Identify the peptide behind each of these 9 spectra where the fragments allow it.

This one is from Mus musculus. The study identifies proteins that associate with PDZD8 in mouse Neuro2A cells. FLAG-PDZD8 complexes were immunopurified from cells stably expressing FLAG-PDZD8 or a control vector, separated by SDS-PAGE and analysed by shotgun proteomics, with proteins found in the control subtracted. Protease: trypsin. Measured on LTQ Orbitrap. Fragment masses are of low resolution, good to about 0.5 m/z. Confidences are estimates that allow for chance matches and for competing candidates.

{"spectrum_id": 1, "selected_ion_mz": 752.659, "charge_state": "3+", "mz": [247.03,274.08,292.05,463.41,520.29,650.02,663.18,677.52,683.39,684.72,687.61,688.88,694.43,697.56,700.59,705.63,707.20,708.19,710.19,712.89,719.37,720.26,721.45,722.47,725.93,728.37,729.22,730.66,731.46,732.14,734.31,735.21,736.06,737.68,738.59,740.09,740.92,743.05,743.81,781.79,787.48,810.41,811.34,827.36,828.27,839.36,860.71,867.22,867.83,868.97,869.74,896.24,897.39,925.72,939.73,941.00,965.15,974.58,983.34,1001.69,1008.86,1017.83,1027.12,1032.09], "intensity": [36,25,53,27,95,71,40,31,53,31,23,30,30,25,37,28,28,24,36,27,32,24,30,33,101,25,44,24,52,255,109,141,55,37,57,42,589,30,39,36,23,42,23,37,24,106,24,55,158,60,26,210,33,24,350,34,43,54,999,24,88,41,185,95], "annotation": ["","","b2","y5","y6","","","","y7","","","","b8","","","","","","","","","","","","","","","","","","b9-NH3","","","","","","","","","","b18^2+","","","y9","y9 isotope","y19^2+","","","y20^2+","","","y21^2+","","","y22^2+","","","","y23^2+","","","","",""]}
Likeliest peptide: [Carbamidomethyl]-FSSSGGGGGGGRFSSSSGYGGGSSR (65%)

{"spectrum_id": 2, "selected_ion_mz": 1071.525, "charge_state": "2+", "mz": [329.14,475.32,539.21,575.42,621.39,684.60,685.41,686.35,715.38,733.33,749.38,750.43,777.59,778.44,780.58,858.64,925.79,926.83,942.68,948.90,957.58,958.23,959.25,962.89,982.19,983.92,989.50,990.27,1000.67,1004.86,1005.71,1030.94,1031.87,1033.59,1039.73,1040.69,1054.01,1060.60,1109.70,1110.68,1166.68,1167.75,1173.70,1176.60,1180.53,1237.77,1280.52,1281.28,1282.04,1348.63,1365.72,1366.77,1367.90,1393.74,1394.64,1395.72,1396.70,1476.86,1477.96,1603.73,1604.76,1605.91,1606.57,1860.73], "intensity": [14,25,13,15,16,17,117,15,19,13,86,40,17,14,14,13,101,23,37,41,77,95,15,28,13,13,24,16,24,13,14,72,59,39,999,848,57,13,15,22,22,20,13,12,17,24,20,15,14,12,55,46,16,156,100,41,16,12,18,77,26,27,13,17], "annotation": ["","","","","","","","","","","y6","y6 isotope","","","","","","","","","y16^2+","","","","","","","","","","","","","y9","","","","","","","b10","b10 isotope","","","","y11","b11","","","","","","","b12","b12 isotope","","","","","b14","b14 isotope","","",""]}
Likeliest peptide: IDRYTQQGFGNLPIC[Propionamide]M[Oxidation]AK (70%)

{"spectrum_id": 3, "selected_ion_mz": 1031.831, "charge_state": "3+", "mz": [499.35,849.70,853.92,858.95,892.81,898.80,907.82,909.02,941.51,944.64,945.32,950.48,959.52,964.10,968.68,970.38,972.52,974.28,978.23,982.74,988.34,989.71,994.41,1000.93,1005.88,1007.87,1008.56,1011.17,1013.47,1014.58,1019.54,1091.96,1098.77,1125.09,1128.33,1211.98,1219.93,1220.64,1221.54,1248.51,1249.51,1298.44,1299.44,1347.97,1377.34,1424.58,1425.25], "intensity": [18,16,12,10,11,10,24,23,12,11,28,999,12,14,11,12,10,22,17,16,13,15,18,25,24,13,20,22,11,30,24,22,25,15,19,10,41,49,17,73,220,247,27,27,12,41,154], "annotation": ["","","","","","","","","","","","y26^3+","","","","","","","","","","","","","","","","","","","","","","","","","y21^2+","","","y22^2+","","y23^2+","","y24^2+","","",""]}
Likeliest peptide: C[Propionamide]APGVVGPTEADIDFDIIRNDNDTFTVK (35%)

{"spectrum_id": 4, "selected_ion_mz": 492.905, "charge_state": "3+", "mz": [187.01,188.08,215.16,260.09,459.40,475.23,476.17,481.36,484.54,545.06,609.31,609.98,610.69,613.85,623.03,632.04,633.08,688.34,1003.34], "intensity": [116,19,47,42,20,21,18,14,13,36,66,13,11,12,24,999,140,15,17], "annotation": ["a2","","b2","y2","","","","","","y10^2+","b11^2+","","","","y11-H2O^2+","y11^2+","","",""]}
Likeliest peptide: TIC[Propionamide]DSSVSTHDLK (35%)

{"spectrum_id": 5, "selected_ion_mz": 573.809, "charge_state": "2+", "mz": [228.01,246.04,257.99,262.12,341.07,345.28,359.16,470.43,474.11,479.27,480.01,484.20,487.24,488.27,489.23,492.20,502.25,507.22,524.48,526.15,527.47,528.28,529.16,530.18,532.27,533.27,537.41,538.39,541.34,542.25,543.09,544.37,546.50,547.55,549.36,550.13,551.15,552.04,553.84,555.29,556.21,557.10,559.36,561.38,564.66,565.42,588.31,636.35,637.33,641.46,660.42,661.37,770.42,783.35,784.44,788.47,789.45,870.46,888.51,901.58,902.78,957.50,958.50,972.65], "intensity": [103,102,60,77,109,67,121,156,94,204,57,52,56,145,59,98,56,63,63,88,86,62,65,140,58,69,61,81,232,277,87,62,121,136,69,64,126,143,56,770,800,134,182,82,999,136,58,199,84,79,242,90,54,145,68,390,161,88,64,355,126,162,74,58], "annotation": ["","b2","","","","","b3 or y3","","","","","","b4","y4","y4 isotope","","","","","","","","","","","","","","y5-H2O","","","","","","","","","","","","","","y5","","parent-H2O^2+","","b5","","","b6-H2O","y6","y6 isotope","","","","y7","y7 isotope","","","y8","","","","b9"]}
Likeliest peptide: [Carbamidomethyl]-STIQTAEALR (65%)

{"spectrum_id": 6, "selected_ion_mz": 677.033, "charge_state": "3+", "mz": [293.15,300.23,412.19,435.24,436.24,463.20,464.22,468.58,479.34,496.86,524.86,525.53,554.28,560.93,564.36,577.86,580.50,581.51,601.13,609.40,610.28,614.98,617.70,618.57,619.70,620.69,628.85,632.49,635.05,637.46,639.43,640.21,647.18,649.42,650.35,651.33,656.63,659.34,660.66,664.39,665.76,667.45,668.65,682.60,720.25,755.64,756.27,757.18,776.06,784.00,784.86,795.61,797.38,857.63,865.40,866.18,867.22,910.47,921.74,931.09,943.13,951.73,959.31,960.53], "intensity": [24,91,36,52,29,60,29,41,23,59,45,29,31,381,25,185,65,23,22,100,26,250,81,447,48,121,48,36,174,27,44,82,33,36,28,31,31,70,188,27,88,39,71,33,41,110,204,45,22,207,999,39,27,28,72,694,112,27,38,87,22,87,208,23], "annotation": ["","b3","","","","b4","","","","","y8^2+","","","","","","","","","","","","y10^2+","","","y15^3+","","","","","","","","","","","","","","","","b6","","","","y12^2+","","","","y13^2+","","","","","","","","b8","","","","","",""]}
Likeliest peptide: LGEYGFQN[Deamidated]ALIVRYTRK (55%); LGEYGFQ[Deamidated]NALIVRYTRK (15%)
Too few site-determining ions to place the modification firmly.

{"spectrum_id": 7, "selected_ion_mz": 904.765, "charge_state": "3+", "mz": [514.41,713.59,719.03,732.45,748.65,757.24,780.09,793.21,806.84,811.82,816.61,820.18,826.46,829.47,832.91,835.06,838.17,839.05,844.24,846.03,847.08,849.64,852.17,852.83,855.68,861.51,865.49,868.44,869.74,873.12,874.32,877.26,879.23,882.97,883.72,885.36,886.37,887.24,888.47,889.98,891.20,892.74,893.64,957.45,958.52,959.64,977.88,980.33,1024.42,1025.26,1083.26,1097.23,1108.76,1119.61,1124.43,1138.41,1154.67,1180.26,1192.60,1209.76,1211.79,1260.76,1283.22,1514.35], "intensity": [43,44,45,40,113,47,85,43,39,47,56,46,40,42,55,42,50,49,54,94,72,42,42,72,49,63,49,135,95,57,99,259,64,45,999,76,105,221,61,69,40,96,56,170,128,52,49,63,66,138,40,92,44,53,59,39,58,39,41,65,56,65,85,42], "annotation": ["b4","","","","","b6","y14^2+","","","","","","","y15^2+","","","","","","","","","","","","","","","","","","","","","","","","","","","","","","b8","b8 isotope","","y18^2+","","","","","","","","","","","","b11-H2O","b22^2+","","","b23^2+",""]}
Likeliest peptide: LREDENAEPVGTTYQKTDAAVEM[Oxidation]K as its M+1 isotope (85%)
Monoisotopic mass: 2710.2756 Da
Intensity explained: 14%

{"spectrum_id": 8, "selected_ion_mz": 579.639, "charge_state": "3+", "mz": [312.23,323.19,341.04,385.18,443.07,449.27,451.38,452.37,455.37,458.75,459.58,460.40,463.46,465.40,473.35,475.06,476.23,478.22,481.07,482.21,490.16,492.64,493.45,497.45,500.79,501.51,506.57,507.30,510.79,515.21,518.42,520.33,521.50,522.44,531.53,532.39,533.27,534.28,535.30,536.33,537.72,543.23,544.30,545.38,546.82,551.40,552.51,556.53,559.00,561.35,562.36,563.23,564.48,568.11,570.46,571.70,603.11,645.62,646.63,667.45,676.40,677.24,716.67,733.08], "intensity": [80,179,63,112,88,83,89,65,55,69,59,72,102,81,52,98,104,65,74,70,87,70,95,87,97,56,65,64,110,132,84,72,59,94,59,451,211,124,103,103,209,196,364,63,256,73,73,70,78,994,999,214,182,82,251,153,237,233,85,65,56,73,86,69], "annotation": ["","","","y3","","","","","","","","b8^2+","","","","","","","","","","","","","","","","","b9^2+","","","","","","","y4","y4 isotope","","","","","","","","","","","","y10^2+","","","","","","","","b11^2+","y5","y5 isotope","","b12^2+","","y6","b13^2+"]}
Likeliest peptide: TDQM[Oxidation]KADLTALFLPR as its M+1 isotope (95%)
Monoisotopic mass: 1734.8975 Da
Intensity explained: 20%

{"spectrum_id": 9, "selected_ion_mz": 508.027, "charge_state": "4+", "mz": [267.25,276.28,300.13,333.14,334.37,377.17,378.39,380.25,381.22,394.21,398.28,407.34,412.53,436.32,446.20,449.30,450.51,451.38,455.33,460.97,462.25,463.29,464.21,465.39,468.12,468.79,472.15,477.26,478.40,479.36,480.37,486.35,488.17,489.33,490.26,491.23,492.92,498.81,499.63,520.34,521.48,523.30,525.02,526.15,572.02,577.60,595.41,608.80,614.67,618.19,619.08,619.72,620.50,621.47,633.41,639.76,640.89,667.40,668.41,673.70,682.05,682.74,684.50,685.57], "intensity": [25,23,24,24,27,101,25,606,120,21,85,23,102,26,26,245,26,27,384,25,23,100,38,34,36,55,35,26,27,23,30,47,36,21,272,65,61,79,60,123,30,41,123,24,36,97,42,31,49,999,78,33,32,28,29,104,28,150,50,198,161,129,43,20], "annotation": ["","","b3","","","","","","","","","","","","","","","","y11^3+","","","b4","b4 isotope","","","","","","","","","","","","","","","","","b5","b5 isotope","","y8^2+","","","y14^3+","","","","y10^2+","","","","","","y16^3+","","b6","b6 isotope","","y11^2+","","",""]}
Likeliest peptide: LGEYGFQN[Deamidated]ALIVRYTRK (75%)